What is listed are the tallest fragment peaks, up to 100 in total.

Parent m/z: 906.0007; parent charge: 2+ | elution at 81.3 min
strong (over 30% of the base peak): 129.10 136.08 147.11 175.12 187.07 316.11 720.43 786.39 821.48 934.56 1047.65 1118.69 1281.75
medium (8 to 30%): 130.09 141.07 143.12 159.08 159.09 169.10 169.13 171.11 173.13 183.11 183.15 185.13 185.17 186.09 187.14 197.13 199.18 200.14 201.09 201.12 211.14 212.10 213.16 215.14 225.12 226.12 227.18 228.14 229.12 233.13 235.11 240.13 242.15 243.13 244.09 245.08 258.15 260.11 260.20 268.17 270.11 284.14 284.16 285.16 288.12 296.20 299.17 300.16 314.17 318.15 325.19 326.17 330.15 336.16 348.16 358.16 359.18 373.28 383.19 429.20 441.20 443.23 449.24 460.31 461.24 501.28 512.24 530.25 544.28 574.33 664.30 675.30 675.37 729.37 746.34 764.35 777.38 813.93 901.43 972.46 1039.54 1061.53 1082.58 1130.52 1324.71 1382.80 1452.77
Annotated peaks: 720.43 = y6; 821.48 = y7; 136.08 = imm Y; 129.10 = y1-H2O; 934.56 = y8; 316.11 = b3; 1118.69 = y10; 187.07 = b2; 1047.65 = y9; 147.11 = y1; 1281.75 = y11; 1382.80 = y12; 159.08 = a2; 460.31 = y4; 130.09 = y1-NH3; 348.16 = int(PYS); 746.34 = b7-H2O; 512.24 = b5-H2O; 358.16 = int(DEL); 336.16 = int(TYA); 449.24 = int(LTYA); 429.20 = b4; 260.20 = y2; 461.24 = int(PYSL); 675.30 = b6-H2O; 288.12 = a3; 318.15 = int(TYA-H2O); 373.28 = y3; 764.35 = b7; 330.15 = int(PYS-H2O); 574.33 = int(PYSLL); 530.25 = b5
Putative IDs:
- ADELTYALITPYSLLK	near certain
Calculated mass: 1809.9764 Da | Error: +5.8 ppm | Share of listed intensity explained: 47% | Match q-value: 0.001 | Observed mass: 1809.987 Da | Stretches of unproven order: A1-D2, P11-Y12

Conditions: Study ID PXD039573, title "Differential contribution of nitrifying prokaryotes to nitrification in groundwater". The study asks how complete ammonia oxidizers (comammox Nitrospira), ammonia-oxidizing bacteria and archaea contribute to nitrification in oligotrophic carbonate-rock groundwater with different ammonium and oxygen levels. Metaproteomics of filtered groundwater biomass from four wells (oxic and oxygen-deficient aquifers) was used to confirm in situ expression of nitrification proteins, alongside qPCR, amplicon, metagenomic and 15N-incubation data. Recorded for this sample: material: groundwater filter biomass (0.2 µm); setting: karstic carbonate rock aquifer groundwater; extract: phenol-chloroform protein extract, in-gel tryptic digest. The digestion used trypsin. The instrument in this experiment was Q Exactive HF; ions were fragmented by HCD.